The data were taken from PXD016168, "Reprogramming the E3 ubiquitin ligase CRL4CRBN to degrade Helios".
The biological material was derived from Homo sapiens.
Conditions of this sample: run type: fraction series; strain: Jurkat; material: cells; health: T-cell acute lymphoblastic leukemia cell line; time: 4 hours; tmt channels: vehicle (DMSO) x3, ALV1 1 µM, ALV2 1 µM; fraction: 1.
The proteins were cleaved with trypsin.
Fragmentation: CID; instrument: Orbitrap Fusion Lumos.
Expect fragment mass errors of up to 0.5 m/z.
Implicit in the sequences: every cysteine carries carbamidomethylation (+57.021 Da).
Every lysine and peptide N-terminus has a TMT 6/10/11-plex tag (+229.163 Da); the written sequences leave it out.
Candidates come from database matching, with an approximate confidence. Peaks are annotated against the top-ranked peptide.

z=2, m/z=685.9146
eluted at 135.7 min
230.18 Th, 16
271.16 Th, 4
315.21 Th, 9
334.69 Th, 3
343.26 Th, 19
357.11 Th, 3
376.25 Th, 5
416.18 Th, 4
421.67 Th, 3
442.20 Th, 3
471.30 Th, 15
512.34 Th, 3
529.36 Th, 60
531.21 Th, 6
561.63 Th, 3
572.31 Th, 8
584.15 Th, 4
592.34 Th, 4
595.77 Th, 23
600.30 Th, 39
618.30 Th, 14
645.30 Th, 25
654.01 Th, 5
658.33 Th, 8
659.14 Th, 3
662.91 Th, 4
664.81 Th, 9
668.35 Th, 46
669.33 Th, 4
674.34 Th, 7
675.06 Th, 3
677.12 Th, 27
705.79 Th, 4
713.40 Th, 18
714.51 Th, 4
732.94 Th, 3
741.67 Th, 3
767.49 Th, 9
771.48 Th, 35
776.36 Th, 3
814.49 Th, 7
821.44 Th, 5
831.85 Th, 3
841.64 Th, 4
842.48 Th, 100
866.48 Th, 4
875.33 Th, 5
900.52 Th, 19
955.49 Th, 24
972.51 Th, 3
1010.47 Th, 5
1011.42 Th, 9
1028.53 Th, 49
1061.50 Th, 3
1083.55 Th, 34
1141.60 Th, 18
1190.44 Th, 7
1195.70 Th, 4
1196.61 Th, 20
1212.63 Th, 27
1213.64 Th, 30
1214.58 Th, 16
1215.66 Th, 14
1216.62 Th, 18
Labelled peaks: 271.16 (y2-NH3) | 315.21 (a1) | 343.26 (b1) | 416.18 (y3) | 471.30 (b2) | 512.34 (y4-NH3) | 529.36 (y4) | 572.31 (a3) | 600.30 (b3) | 658.33 (y5) | 659.14 (y5 M+1) | 677.12 (precursor-H2O 2+) | 713.40 (b4) | 714.51 (b4 M+1) | 771.48 (y6) | 814.49 (a5) | 842.48 (b5) | 900.52 (y7) | 955.49 (b6) | 1010.47 (y8-H2O) | 1028.53 (y8) | 1083.55 (b7) | 1196.61 (b8)
What it could be: {"LQELELQLR": "99%"}
Modifications: only the fixed ones; Mass error: +1.1 ppm; Bond coverage: 8 of 8; From protein: Zinc finger protein 292 (ZNF292, O60281); Organism: Homo sapiens; Neutral mass: 1369.815 Da; Order not fixed by the main ion series: none